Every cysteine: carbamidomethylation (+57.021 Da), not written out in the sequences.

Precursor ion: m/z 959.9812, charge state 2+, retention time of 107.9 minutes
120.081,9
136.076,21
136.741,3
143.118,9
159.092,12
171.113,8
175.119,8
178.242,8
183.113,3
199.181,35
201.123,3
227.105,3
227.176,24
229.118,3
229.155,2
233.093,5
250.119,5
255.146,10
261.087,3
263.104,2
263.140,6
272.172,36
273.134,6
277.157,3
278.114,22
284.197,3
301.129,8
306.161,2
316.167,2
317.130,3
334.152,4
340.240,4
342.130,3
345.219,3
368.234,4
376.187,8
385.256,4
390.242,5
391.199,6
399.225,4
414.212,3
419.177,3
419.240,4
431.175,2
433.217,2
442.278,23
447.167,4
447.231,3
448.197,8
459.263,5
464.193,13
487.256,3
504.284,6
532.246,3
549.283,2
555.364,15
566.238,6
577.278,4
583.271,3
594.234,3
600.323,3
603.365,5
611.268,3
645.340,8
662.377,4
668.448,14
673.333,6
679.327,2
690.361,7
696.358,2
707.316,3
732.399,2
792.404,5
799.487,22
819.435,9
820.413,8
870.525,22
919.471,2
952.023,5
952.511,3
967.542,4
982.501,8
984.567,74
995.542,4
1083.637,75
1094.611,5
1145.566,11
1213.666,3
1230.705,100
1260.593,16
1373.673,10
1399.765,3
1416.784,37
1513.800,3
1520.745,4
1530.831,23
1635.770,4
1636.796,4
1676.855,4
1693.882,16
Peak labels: 263.140: y2, 419.240: y3, 603.365: y5, 732.399: y6, 819.435: y7, 982.501: y8, 1145.566: y9, 1260.593: y10, 1373.673: y11, 1520.745: y12, 1635.770: y13, 171.113: b2, 284.197: b3, 399.225: b4, 143.118: a2, 120.081: immonium F, 136.076: immonium Y
Sequence: AVLDFLDYYSEALRPF
Certainty: very likely
Mods: none; Chemical formula: C92H131N19O26; Intensity explained: 14%; Backbone bonds with an ion: 12 of 15; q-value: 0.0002; Neutral mass: 1917.948 Da; Order not shown by the fragments: A1-V2, A12-L13, P15-F16

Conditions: Sample: Moorella thermoacetica ATCC 39073. Sample conditions: strain: ATCC 39073. Cleavage enzyme: trypsin. Note that the data were acquired on Orbitrap Fusion Lumos with HCD fragmentation.